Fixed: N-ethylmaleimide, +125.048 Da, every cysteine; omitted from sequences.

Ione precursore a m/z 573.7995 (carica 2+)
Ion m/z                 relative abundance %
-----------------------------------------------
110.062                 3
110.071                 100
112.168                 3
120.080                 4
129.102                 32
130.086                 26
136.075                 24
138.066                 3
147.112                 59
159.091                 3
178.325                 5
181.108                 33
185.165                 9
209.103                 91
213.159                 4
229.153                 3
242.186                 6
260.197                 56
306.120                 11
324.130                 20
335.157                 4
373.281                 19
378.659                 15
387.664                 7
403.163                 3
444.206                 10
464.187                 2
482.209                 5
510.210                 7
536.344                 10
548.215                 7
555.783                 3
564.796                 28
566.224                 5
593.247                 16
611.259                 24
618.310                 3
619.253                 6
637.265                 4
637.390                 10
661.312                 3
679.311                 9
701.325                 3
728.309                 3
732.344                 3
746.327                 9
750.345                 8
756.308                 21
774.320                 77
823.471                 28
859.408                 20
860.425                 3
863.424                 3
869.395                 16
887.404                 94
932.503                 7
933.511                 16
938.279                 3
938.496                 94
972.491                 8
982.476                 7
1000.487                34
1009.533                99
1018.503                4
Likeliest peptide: HADWTYLLK (prob. 99%)
Elemental formula: C55H79N13O14
Monoisotopic mass: 1145.5869 Da
Precursor error: -2.2 ppm
Share of listed intensity explained: 89%
Cleavages seen: 8 of 8
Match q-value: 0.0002
Precursor neutral mass: 1145.584 Da
Specificity: one end was not made by the enzyme
Identified fragments: Imm-H (110.071); y1-18 (129.102); y1-17 (130.086); Imm-Y (136.075); y1 (147.112); Imm-W (159.091); a2 (181.108); b2 (209.103); y2-18 (242.186); y2 (260.197); b3-18 (306.120); b3 (324.130); y3 (373.281); b6-18^2+ (378.659); b6^2+ (387.664); internal DWT (403.163); b7^2+ (444.206); b4 (510.210); y4 (536.344); prec-18^2+ (564.796); internal DWTY (566.224); b5-18 (593.247); b5 (611.259); y5 (637.390); a6 (746.327); b6-18 (756.308); b6 (774.320); y6 (823.471); a7 (859.408); b7-18 (869.395); b7 (887.404); y7 (938.496); a8 (972.491); b8-18 (982.476); b8 (1000.487); y8 (1009.533)

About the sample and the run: The study's record names Yarrowia lipolytica and Rhodotorula toruloides. Recorded for this sample: strain: IFO0880; material: cells; method: label-free data-dependent acquisition, Orbitrap Fusion Lumos. The proteins had been digested by trypsin. Fragmentation type: HCD.